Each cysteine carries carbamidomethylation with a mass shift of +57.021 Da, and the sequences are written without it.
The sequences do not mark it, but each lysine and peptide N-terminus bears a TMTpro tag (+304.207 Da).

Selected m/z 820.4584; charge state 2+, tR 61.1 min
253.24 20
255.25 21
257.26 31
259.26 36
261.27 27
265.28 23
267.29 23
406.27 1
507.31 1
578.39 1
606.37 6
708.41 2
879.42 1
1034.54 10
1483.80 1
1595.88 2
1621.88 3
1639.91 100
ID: TTVPGGDQEK 0.85
Modified residues: only the fixed ones | Error: -3.1 ppm | Bonds covered: 3 of 9 | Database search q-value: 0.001 | Measured neutral mass: 1638.902 Da | Stretches of unproven order: T1-T2, P4-D7, Q8-K10
What each peak is: 507.31 -> b2, 606.37 -> b3, 708.41 -> y3, 1034.54 -> y7, 1639.91 -> p

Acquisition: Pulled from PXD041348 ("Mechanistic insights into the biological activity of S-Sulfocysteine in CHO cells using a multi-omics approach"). Sample organism: Cricetulus griseus. The protease used was trypsin. The measurements were made on timsTOF Pro.